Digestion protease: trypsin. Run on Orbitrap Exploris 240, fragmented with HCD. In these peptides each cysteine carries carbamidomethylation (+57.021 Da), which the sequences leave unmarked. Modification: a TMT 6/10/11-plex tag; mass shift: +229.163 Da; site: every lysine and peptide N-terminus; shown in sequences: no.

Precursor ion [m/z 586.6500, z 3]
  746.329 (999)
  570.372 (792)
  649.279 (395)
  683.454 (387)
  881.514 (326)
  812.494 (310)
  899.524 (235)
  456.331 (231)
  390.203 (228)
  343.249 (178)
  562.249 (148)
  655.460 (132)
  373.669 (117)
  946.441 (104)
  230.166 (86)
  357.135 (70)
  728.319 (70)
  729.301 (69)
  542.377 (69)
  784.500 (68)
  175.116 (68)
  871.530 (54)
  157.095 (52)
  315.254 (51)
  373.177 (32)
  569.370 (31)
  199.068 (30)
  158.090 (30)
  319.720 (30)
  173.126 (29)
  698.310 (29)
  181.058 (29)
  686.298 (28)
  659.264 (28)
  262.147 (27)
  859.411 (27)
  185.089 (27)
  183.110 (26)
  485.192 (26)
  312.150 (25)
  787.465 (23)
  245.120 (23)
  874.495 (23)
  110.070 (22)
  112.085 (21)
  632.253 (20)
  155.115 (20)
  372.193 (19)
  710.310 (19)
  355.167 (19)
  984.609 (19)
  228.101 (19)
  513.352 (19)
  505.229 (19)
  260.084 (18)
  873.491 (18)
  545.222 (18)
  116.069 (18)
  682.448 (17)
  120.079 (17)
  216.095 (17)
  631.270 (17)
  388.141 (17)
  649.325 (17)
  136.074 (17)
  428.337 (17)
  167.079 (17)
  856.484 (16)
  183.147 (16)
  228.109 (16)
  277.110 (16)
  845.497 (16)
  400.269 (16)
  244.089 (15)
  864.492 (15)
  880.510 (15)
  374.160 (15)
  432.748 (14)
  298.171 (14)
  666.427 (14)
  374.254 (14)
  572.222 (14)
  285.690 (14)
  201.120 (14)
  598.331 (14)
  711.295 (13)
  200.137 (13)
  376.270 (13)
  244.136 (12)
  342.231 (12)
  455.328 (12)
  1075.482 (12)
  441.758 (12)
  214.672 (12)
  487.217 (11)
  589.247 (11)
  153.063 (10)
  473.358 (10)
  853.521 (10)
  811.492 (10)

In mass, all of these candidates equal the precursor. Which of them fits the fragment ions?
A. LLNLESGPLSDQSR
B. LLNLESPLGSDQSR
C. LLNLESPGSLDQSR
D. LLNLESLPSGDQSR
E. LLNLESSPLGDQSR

D fits best. The number of matched b and y ions is 13 for A, 14 for B, 13 for C, 17 for D and 14 for E.

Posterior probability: 0.99
Fragment matches:
m/z 112.085: Imm-R-NH3
m/z 157.095: int. PS-CO
m/z 158.090: y1-NH3
m/z 167.079: int. PS-H2O
m/z 173.126: int. SL-CO
m/z 175.116: y1
m/z 183.110: int. SL-H2O
m/z 185.089: int. PS
m/z 201.120: int. SL
m/z 216.095: int. QS
m/z 230.166: cleaved tag
m/z 244.089: int. DQ
m/z 244.136: y2-H2O
m/z 245.120: y2-NH3
m/z 260.084: int. SGD
m/z 262.147: y2
m/z 298.171: int. SLP
m/z 315.254: a1
m/z 343.249: b1
m/z 357.135: int. PSGD
m/z 372.193: y3-H2O
m/z 373.177: y3-NH3
m/z 373.669: y7++
m/z 388.141: int. SGDQ
m/z 390.203: y3
m/z 428.337: a2
m/z 456.331: b2
m/z 485.192: int. PSGDQ
m/z 487.217: y4-H2O
m/z 505.229: y4
m/z 542.377: a3
m/z 545.222: y5-NH3
m/z 562.249: y5
m/z 570.372: b3
m/z 572.222: int. PSGDQS
m/z 631.270: y6-H2O
m/z 632.253: y6-NH3
m/z 649.279: y6
m/z 655.460: a4
m/z 666.427: b4-NH3
m/z 683.454: b4
m/z 728.319: y7-H2O
m/z 729.301: y7-NH3
m/z 746.329: y7
m/z 784.500: a5
m/z 812.494: b5
m/z 859.411: y8
m/z 871.530: a6
m/z 881.514: b6-H2O
m/z 899.524: b6
m/z 946.441: y9
m/z 1075.482: y10